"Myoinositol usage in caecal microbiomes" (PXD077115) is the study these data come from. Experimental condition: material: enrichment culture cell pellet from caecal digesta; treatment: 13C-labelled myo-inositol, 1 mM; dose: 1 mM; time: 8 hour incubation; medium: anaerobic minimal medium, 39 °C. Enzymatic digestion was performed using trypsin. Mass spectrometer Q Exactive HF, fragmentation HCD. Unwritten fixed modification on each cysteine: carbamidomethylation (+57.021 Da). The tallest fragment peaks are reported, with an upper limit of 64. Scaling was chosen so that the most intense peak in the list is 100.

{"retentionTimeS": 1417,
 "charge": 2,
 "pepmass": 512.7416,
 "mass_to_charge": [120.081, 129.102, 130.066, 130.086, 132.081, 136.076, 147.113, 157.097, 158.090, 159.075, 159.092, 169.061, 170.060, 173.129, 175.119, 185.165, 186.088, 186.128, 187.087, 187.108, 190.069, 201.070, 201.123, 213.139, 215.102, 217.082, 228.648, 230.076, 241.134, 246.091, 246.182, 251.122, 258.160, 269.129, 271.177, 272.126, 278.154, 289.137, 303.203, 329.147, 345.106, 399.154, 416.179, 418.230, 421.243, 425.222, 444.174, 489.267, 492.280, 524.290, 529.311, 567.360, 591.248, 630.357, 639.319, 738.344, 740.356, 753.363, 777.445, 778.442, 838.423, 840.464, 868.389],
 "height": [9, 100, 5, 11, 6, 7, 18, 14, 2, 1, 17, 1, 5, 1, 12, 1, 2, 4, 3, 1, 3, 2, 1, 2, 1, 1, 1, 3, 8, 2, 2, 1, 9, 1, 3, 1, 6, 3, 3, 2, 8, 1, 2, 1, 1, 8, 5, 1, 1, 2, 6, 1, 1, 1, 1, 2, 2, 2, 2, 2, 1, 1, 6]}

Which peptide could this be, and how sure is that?
GVDNDVFMK
How sure: almost certain

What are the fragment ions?
imm. F at 120.08, a2 at 129.10, y1-NH3 at 130.09, y1 at 147.11, b2 at 157.10, int VD-CO at 187.11, int VD at 215.10, int DN at 230.08, b3 at 272.13, y2 at 278.15, int VDN at 329.15, int DND at 345.11, y3 at 425.22, int VDND at 444.17, y4 at 524.29, y5 at 639.32, y6 at 753.36, y7 at 868.39

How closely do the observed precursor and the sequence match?
The calculated m/z equals 512.7420; accordingly, the error equals -0.9 ppm.

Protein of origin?
alpha-glucosidase (SI, A0A8V0X7U5), residues 1293 to 1301.

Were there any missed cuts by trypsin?
No, none.